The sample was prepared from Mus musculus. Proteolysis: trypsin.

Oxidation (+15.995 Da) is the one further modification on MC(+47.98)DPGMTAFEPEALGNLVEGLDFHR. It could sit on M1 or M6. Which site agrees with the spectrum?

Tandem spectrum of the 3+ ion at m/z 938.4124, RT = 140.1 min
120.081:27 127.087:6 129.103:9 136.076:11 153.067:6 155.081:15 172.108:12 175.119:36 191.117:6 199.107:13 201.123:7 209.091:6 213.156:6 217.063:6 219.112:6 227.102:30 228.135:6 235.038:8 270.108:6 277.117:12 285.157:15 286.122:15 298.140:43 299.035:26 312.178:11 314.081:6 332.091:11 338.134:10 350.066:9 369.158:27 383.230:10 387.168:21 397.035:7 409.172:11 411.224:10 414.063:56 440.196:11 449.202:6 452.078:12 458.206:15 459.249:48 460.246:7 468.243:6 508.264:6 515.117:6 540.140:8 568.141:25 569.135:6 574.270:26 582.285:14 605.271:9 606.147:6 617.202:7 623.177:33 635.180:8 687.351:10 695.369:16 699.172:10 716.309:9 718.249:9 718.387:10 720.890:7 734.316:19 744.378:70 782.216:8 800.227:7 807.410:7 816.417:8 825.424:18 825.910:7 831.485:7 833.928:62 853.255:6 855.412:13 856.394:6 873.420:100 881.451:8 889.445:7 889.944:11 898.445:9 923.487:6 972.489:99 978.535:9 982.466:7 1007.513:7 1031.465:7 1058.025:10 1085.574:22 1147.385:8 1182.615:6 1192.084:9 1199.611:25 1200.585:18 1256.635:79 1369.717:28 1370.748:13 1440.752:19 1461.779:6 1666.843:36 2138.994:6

Ion(s) b2 at 299.035, b3 at 414.063 and b5 at 568.141: match for M1, no match for M6. M(+15.99)C(+47.98)DPGMTAFEPEALGNLVEGLDFHR, with M1 as the site.

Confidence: probable
Labelled peaks: 873.420 y7, 972.489 y8, 1256.635 y11, 744.378 y6, 833.928 y15++, 414.063 b3, 459.249 y3, 298.140 int PEA, 175.119 y1, 1666.843 y15, 227.102 int EP, 1369.717 y12, 120.081 F immonium, 574.270 y4, 299.035 b2, 568.141 b5, 1199.611 y10, 1085.574 y9, 387.168 int PGMT, 1440.752 y13, 825.424 y15-NH3++, 1200.585 y22++, 155.081 int PG, 458.206 int PGMTA, 285.157 int LGN, 286.122 int PGM, 582.285 int PEALGN, 199.107 int EP-CO, 855.412 y7-H2O, 277.117 int FE, 312.178 y2, 889.944 y16-NH3++, 699.172 b6, 1058.025 y19++, 411.224 int PEAL, 687.351 y5, 605.271 int PGMTAF, 1192.084 y22-NH3++, 350.066 b3-CH4SO, 898.445 y16++, 635.180 b6-CH4SO, 782.216 b7-H2O, 540.140 a5, 235.038 b2-CH4SO, 1147.385 b10, 720.890 y13++, 889.445 y16-H2O++, 800.227 b7, 1007.513 y18++, 219.112 int AF, 853.255 b8-H2O, 191.117 int AF-CO, 856.394 y7-NH3, 209.091 int EP-H2O, 468.243 int PEALG, 449.202 int TAFE, 127.087 int PG-CO, 228.135 int NL, 270.108 int DPG